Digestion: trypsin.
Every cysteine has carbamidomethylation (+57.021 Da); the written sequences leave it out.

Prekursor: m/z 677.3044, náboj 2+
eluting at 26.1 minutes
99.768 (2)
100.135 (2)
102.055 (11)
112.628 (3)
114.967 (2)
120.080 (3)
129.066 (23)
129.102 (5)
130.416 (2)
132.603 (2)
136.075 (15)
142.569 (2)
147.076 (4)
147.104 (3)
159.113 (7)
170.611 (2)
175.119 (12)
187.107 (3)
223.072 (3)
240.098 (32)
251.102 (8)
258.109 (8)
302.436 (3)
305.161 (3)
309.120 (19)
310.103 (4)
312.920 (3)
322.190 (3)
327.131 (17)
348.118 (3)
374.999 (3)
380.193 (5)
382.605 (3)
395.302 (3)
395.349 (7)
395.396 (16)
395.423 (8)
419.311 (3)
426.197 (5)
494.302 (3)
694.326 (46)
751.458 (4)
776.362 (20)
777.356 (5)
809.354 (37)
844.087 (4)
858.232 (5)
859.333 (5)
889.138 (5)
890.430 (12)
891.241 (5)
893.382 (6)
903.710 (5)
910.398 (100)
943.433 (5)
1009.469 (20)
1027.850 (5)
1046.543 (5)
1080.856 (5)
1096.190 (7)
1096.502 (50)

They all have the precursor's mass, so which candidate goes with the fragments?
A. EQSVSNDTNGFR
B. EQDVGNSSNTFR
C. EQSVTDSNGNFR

(C)
Series b and y, matched ions: 6 for A, 4 for B and 8 for C.

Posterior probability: 99%
Explained peaks:
102.055  a(1)
120.080  imm(F)
159.113  internal SV-CO
175.119  y(1)
187.107  internal SV
240.098  b(2)-H2O
258.109  b(2)
305.161  y(2)-NH3
322.190  y(2)
327.131  b(3)-H2O
426.197  b(4)-H2O
694.326  y(6)
809.354  y(7)
893.382  y(8)-NH3
910.398  y(8)
1009.469  y(9)
1096.502  y(10)